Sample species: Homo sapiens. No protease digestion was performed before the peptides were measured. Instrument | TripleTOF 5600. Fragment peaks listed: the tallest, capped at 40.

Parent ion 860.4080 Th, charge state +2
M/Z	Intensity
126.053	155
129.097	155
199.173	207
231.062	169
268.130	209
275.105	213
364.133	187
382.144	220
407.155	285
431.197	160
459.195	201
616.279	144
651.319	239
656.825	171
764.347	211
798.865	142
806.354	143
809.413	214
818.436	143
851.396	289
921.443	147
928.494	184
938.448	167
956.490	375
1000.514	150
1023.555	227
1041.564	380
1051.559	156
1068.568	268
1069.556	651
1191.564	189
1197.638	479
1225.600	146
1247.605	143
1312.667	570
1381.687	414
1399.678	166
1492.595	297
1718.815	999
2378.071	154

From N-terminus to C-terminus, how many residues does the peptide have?
Length: 15 residues.

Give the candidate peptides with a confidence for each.
EDHLRASFLQDSQSS [0.99]

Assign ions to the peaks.
364.133: b3-H2O
382.144: b3
459.195: int(QDSQ)
651.319: b5
656.825: b11++
764.347: y7
798.865: b14-H2O++
809.413: b7
851.396: p-H2O++
938.448: b8-H2O
956.490: b8
1041.564: a9
1051.559: b9-H2O
1069.556: b9
1197.638: b10
1225.600: y11
1312.667: b11
1381.687: b12-H2O
1399.678: b12

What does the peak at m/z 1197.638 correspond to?
m/z 1197.638 is identified as b10, representing the first 10 residues (EDHLRASFLQ), charge 1+.